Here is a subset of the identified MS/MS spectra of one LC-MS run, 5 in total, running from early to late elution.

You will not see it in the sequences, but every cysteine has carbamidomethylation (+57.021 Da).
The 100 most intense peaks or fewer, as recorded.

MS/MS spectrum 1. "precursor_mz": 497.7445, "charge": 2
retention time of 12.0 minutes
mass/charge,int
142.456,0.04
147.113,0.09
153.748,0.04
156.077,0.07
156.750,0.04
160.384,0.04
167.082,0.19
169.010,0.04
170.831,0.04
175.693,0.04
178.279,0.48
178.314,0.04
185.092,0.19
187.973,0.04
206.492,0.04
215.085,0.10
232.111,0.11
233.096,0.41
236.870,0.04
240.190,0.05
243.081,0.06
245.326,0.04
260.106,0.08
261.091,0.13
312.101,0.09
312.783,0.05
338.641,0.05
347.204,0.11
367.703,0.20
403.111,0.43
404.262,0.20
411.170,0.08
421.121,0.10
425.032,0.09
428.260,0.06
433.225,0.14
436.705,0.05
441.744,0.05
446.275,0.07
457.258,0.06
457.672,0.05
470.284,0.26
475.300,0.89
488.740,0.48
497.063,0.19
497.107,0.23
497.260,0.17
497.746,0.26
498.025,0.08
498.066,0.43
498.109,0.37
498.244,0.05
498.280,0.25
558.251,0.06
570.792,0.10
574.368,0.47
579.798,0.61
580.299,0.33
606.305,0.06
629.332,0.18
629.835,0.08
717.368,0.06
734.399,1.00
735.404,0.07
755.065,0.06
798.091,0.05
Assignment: EMCVATRK
P(correct): 99%
Calculated mass: 993.4736 Da | Explained intensity: 47% | Bond coverage: 6 of 7
Assigned peaks: y(1) at 147.113, y(3) at 404.262, y(4) at 475.300, y(5) at 574.368, y(6) at 734.399, y(6)^2 at 367.703, y(7)^2 at 433.225, b(2) at 261.091, b(3) at 421.121, y(6)-NH3 at 717.368, b(2)-H2O at 243.081, b(3)-H2O at 403.111, a(2) at 233.096, precursor-H2O^2 at 488.740, precursor^2 at 497.746, internal CV-CO at 232.111, internal CV at 260.106, internal VATR at 428.260, y(6) iso1 at 735.404

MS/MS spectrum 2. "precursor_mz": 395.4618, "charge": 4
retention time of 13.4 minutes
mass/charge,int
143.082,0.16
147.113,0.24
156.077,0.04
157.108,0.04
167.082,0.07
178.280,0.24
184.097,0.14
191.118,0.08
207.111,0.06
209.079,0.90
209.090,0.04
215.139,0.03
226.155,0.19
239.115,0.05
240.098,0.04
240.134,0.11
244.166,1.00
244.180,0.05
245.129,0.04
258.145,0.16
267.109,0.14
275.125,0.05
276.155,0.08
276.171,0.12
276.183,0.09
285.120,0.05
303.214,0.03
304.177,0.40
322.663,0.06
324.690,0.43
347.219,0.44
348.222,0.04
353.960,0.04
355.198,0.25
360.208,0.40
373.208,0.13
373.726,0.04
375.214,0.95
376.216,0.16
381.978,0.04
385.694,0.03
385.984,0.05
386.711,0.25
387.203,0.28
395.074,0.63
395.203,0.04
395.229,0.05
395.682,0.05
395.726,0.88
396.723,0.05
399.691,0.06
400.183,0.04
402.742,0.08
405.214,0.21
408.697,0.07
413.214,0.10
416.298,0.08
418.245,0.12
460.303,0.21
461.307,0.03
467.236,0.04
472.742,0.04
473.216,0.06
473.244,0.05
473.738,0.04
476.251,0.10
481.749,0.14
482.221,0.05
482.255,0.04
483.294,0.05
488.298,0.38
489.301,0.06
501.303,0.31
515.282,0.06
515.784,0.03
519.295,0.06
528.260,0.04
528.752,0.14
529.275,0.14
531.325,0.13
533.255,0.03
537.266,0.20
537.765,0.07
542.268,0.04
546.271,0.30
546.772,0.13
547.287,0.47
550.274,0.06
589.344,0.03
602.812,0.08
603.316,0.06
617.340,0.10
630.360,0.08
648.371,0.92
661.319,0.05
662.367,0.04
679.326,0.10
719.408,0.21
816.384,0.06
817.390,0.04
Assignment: RFALEQQRHHEK
P(correct): 99%
Calculated mass: 1577.8175 Da | Explained intensity: 31% | Bond coverage: 8 of 11
Assigned peaks: y(1) at 147.113, y(2) at 276.155, y(3) at 413.214, y(3)^2 at 207.111, y(4) at 550.274, y(4)^3 at 184.097, y(7)^2 at 481.749, y(8)^2 at 546.271, y(9)^2 at 602.812, b(2) at 304.177, b(3) at 375.214, b(4) at 488.298, b(5) at 617.340, b(8)^2 at 515.282, y(2)-H2O at 258.145, y(3)-H2O at 395.203, y(7)-H2O^2 at 472.742, y(8)-H2O^2 at 537.266, a(2) at 276.183, a(3) at 347.219, a(4) at 460.303, a(5) at 589.344, internal EQQR at 542.268, a(3) iso1 at 348.222, b(3) iso1 at 376.216, a(4) iso1 at 461.307, y(7)-H2O^2 iso1 at 473.244, y(7)^2 iso1 at 482.255, b(4) iso1 at 489.301, b(8)^2 iso1 at 515.784, y(8)-H2O^2 iso1 at 537.765, y(8)^2 iso1 at 546.772, y(9)^2 iso1 at 603.316
Probable co-eluting peptide: AAFKEPK, charge 2, m/z 395.73; its peaks: b(2) at 143.082, y(2) at 244.166, y(3) at 373.208, b(4) at 418.245, y(4) at 501.303, b(5) at 547.287, y(5) at 648.371, y(6) at 719.408

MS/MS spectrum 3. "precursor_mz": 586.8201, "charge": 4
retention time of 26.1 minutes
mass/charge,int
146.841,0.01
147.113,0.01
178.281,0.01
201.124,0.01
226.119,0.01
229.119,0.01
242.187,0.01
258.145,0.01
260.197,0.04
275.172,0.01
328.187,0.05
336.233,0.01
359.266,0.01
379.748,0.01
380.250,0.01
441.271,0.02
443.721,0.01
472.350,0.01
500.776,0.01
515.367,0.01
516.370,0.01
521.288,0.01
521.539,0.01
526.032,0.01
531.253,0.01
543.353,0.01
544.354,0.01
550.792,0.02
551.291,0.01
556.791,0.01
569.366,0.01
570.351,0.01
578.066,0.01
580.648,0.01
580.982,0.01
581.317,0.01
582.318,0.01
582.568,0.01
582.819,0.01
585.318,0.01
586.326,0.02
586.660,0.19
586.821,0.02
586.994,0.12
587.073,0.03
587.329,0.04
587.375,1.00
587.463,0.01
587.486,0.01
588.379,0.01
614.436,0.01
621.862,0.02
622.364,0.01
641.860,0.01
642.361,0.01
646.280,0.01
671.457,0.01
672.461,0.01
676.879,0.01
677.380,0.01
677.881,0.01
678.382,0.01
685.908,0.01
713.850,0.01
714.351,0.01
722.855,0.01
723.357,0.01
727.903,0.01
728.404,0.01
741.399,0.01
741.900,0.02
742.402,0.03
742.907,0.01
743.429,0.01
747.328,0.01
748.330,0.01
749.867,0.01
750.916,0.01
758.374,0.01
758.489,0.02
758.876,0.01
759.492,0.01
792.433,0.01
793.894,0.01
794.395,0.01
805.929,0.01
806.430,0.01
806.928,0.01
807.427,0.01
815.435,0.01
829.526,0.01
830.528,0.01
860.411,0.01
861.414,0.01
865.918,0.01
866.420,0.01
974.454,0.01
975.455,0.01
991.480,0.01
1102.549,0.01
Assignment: RASSEDTLNKPGSTAASGVVRLK
P(correct): 99%
Calculated mass: 2343.2506 Da | Explained intensity: 18% | Bond coverage: 14 of 22
Assigned peaks: y(1) at 147.113, y(2) at 260.197, y(4) at 515.367, y(5) at 614.436, y(6) at 671.457, y(6)^2 at 336.233, y(7) at 758.489, y(7)^2 at 379.748, y(8) at 829.526, y(13)^2 at 621.862, y(14)^2 at 685.908, b(5) at 531.253, b(6) at 646.280, b(7) at 747.328, b(8) at 860.411, b(9) at 974.454, b(10) at 1102.549, b(14)^2 at 722.855, b(15)^2 at 758.374, b(16)^2 at 793.894, b(18)^2 at 865.918, y(2)-H2O at 242.187, b(14)-H2O^2 at 713.850, b(15)-NH3^2 at 749.867, precursor-NH3^4 at 582.568, precursor^4 at 586.821, y(7)^2 iso1 at 380.250, y(4) iso1 at 516.370, precursor-NH3^4 iso1 at 582.819, precursor^4 iso1 at 587.073, precursor^4 iso2 at 587.329, y(13)^2 iso1 at 622.364, y(6) iso1 at 672.461, b(14)-H2O^2 iso1 at 714.351, b(14)^2 iso1 at 723.357, b(7) iso1 at 748.330, b(15)^2 iso1 at 758.876, y(7) iso1 at 759.492, b(16)^2 iso1 at 794.395, y(8) iso1 at 830.528, b(8) iso1 at 861.414, b(18)^2 iso1 at 866.420, b(9) iso1 at 975.455

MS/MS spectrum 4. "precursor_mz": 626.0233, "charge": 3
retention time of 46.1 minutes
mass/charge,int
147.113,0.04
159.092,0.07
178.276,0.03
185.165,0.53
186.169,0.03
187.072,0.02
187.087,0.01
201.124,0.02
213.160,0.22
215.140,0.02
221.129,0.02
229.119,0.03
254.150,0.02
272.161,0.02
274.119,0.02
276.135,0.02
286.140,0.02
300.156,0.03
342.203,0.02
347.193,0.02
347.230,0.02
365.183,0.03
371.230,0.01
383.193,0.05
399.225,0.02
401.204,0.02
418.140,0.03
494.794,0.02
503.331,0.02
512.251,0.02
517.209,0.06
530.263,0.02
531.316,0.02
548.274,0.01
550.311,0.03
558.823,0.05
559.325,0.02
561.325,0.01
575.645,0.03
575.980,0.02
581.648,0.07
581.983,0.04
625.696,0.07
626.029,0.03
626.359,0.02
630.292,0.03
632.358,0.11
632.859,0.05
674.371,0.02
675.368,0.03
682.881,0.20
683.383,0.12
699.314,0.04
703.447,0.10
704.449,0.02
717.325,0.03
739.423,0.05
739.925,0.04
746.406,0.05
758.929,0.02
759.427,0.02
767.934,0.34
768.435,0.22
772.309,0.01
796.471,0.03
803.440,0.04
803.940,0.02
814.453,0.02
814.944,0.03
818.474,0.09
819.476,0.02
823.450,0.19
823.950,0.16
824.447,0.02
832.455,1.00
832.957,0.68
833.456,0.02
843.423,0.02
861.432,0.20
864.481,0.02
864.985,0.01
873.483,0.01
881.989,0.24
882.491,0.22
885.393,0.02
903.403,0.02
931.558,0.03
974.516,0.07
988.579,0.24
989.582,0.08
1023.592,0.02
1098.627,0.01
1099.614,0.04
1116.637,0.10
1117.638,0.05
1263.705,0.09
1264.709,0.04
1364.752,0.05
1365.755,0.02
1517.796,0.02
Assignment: IVEGLTFQGLDSLRSLK
P(correct): 99%
Calculated mass: 1875.0466 Da | Explained intensity: 81% | Bond coverage: 14 of 16
Assigned peaks: y(1) at 147.113, y(3) at 347.230, y(4) at 503.331, y(6) at 703.447, y(7) at 818.474, y(8) at 931.558, y(9) at 988.579, y(9)^2 at 494.794, y(10) at 1116.637, y(10)^2 at 558.823, y(11) at 1263.705, y(11)^2 at 632.358, y(12) at 1364.752, y(12)^2 at 682.881, y(13)^2 at 739.423, y(14)^2 at 767.934, y(15)^2 at 832.455, y(16)^2 at 881.989, b(2) at 213.160, b(3) at 342.203, b(4) at 399.225, y(10)-H2O at 1098.627, y(10)-NH3 at 1099.614, y(10)-NH3^2 at 550.311, y(12)-NH3^2 at 674.371, y(14)-H2O^2 at 758.929, y(15)-H2O^2 at 823.450, y(16)-NH3^2 at 873.483, a(2) at 185.165, a(4) at 371.230, internal EG at 187.072, internal SL at 201.124, internal LT at 215.140, internal VE at 229.119, internal GLT-H2O at 254.150, internal GLT at 272.161, internal FQ at 276.135, internal VEG at 286.140, internal EGL at 300.156, internal EGLT at 401.204, a(2) iso1 at 186.169, y(10)^2 iso1 at 559.325, y(11)^2 iso1 at 632.859, y(12)^2 iso1 at 683.383, y(6) iso1 at 704.449, y(13)^2 iso1 at 739.925, y(14)-H2O^2 iso1 at 759.427, y(14)^2 iso1 at 768.435, y(7) iso1 at 819.476, y(15)-H2O^2 iso1 at 823.950, y(15)-H2O^2 iso2 at 824.447, y(15)^2 iso1 at 832.957, y(15)^2 iso2 at 833.456, y(16)^2 iso1 at 882.491, y(9) iso1 at 989.582, y(10) iso1 at 1117.638, y(11) iso1 at 1264.709, y(12) iso1 at 1365.755

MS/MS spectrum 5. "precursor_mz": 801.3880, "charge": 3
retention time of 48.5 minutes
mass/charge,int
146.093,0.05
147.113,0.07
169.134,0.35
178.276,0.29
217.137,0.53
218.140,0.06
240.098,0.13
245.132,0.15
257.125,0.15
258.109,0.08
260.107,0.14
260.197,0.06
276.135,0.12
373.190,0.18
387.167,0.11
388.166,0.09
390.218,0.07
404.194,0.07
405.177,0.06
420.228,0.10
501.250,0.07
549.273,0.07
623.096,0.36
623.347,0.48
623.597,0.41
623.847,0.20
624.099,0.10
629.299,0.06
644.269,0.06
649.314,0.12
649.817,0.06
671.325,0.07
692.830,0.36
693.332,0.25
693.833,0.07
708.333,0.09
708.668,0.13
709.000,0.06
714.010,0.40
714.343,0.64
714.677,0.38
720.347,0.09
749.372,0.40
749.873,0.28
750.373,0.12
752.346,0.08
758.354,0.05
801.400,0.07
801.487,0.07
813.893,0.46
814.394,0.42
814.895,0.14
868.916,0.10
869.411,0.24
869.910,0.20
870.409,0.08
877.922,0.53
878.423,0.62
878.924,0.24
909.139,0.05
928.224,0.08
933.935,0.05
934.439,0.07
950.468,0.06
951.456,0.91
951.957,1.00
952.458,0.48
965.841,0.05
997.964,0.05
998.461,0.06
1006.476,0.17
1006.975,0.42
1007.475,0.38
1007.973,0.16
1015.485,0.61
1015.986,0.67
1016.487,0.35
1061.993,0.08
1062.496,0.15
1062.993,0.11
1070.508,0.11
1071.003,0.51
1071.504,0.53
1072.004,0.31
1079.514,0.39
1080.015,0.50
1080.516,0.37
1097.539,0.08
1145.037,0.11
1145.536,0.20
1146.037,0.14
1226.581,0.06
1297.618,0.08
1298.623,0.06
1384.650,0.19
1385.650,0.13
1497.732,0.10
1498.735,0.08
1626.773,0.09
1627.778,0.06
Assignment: IMQQFQELSAEFSRASECLK
P(correct): 99%
Calculated mass: 2401.1406 Da | Explained intensity: 75% | Bond coverage: 16 of 19
Assigned peaks: y(1) at 147.113, y(2) at 260.197, y(3) at 420.228, y(4) at 549.273, y(8) at 950.468, y(9) at 1097.539, y(10) at 1226.581, y(11) at 1297.618, y(11)^2 at 649.314, y(12) at 1384.650, y(12)^2 at 692.830, y(13) at 1497.732, y(13)^2 at 749.372, y(14) at 1626.773, y(14)^2 at 813.893, y(15)^2 at 877.922, y(16)^2 at 951.456, y(17)^2 at 1015.485, y(18)^2 at 1079.514, y(19)^2 at 1145.037, b(2) at 245.132, b(3) at 373.190, b(4) at 501.250, y(15)-H2O^2 at 868.916, y(15)-NH3^2 at 869.411, y(17)-H2O^2 at 1006.476, y(17)-NH3^2 at 1006.975, y(18)-H2O^2 at 1070.508, y(18)-NH3^2 at 1071.003, a(2) at 217.137, internal QE-H2O at 240.098, internal QQ at 257.125, internal QE at 258.109, internal MQ at 260.107, internal QF at 276.135, internal FQE-H2O at 387.167, internal MQQ at 388.166, internal QQF at 404.194, internal FQE at 405.177, a(2) iso1 at 218.140, y(11)^2 iso1 at 649.817, y(12)^2 iso1 at 693.332, y(12)^2 iso2 at 693.833, y(13)^2 iso1 at 749.873, y(13)^2 iso2 at 750.373, y(14)^2 iso1 at 814.394, y(14)^2 iso2 at 814.895, y(15)-NH3^2 iso1 at 869.910, y(15)-NH3^2 iso2 at 870.409, y(15)^2 iso1 at 878.423, y(15)^2 iso2 at 878.924, y(16)^2 iso1 at 951.957, y(16)^2 iso2 at 952.458, y(17)-NH3^2 iso1 at 1007.475, y(17)-NH3^2 iso2 at 1007.973, y(17)^2 iso1 at 1015.986, y(17)^2 iso2 at 1016.487, y(18)-NH3^2 iso1 at 1071.504, y(18)-NH3^2 iso2 at 1072.004, y(18)^2 iso1 at 1080.015, y(18)^2 iso2 at 1080.516, y(19)^2 iso1 at 1145.536, y(19)^2 iso2 at 1146.037, y(11) iso1 at 1298.623, y(12) iso1 at 1385.650, y(13) iso1 at 1498.735, y(14) iso1 at 1627.778

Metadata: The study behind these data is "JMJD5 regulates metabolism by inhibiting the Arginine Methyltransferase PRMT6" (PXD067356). The study's record names Homo sapiens and Mus musculus. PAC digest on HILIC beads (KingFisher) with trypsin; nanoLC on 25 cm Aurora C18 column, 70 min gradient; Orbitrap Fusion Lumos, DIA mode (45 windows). Sample conditions: genotype: JMJD5 wild type. Digestion enzyme: trypsin. Setup: Orbitrap Fusion Lumos, HCD.